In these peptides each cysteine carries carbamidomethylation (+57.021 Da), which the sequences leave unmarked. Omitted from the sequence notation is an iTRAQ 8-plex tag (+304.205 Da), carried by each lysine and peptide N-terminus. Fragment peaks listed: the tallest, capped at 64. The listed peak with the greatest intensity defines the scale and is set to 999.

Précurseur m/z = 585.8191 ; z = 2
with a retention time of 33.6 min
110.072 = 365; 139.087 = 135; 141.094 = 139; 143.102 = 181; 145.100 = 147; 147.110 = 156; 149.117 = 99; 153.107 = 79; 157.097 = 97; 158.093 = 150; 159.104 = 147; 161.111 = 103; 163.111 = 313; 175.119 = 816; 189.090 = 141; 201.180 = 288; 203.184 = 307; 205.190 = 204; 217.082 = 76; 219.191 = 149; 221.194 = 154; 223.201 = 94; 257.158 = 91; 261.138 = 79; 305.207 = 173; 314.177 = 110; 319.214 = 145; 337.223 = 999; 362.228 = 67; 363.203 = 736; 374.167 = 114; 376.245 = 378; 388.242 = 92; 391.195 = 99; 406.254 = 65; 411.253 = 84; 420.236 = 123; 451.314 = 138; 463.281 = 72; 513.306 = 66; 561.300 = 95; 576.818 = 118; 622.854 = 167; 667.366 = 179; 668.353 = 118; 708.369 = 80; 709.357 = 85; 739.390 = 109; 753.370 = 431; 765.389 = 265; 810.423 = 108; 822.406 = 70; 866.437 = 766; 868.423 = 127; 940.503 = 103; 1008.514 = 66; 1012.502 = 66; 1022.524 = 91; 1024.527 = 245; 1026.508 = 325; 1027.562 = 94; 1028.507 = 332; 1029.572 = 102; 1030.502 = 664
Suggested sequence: TGFGISER
Confidence: firm, 99%
Precursor mass error: -9.5 ppm | Bond coverage: 6 of 7 | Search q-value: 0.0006
Interpreted peaks:
110.072 = 365 "?"; 139.087 = 135 "?"; 141.094 = 139 "?"; 143.102 = 181 "?"; 145.100 = 147 "?"; 147.110 = 156 "?"; 149.117 = 99 "?"; 153.107 = 79 "?"; 157.097 = 97 "?"; 158.093 = 150 "y1-NH3"; 159.104 = 147 "?"; 161.111 = 103 "?"; 163.111 = 313 "?"; 175.119 = 816 "y1"; 189.090 = 141 "?"; 201.180 = 288 "?"; 203.184 = 307 "?"; 205.190 = 204 "?"; 217.082 = 76 "?"; 219.191 = 149 "?"; 221.194 = 154 "?"; 223.201 = 94 "?"; 257.158 = 91 "?"; 261.138 = 79 "?"; 305.207 = 173 "?"; 314.177 = 110 "?"; 319.214 = 145 "?"; 337.223 = 999 "?"; 362.228 = 67 "?"; 363.203 = 736 "?"; 374.167 = 114 "y3-NH3"; 376.245 = 378 "?"; 388.242 = 92 "?"; 391.195 = 99 "y3"; 406.254 = 65 "?"; 411.253 = 84 "?"; 420.236 = 123 "?"; 451.314 = 138 "?"; 463.281 = 72 "b2"; 513.306 = 66 "?"; 561.300 = 95 "y5"; 576.818 = 118 "prec-H2O++"; 622.854 = 167 "?"; 667.366 = 179 "b4"; 668.353 = 118 "?"; 708.369 = 80 "y6"; 709.357 = 85 "?"; 739.390 = 109 "?"; 753.370 = 431 "?"; 765.389 = 265 "y7"; 810.423 = 108 "?"; 822.406 = 70 "?"; 866.437 = 766 "?"; 868.423 = 127 "?"; 940.503 = 103 "?"; 1008.514 = 66 "?"; 1012.502 = 66 "?"; 1022.524 = 91 "?"; 1024.527 = 245 "?"; 1026.508 = 325 "?"; 1027.562 = 94 "?"; 1028.507 = 332 "?"; 1029.572 = 102 "?"; 1030.502 = 664 "?"

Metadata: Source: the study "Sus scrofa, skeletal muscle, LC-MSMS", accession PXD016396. Sample source (organism): Sus scrofa domesticus. Recorded for this sample: run type: fraction series; strain: Duroc x Landrace x Large White crossbred; material: longissimus dorsi skeletal muscle; multiplexed diets: control (1.31% lysine), lysine deficiency (0.83% lysine), lysine rescue, pooled reference; fraction: 14. Proteolysis: trypsin. Instrument: Orbitrap Fusion, HCD.